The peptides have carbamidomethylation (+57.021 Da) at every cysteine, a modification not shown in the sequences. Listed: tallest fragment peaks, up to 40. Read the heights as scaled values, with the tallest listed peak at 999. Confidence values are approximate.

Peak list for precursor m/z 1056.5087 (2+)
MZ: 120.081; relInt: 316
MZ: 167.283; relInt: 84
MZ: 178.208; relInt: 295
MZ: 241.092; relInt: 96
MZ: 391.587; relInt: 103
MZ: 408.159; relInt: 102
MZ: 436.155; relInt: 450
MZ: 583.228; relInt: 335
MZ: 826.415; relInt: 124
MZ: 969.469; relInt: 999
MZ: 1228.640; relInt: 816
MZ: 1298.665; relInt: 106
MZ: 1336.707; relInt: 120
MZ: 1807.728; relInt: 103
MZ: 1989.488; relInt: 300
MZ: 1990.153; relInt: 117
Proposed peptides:
1) [Acetyl]-MDFFTSIPTHIDYVGQAK (prob. 60%)
Identified fragments:
MZ: 120.081; relInt: 316; ion: imm F
MZ: 167.283; relInt: 84; ion: unassigned
MZ: 178.208; relInt: 295; ion: unassigned
MZ: 241.092; relInt: 96; ion: unassigned
MZ: 391.587; relInt: 103; ion: unassigned
MZ: 408.159; relInt: 102; ion: a3
MZ: 436.155; relInt: 450; ion: b3
MZ: 583.228; relInt: 335; ion: b4
MZ: 826.415; relInt: 124; ion: unassigned
MZ: 969.469; relInt: 999; ion: unassigned
MZ: 1228.640; relInt: 816; ion: y11
MZ: 1298.665; relInt: 106; ion: unassigned
MZ: 1336.707; relInt: 120; ion: unassigned
MZ: 1807.728; relInt: 103; ion: unassigned
MZ: 1989.488; relInt: 300; ion: unassigned
MZ: 1990.153; relInt: 117; ion: unassigned

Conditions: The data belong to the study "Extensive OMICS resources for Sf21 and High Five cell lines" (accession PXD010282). The study covers Spodoptera frugiperda and Trichoplusia ni. Experimental condition: strain: High Five; material: cells; extract: tryptic peptides, high pH reversed-phase prefractionated; method: MaxQuant Andromeda peak list, HCD FTMS. Proteins were subjected to digestion with trypsin. Multiply charged fragments may be listed at their singly charged m/z, since the data were charge-deconvoluted.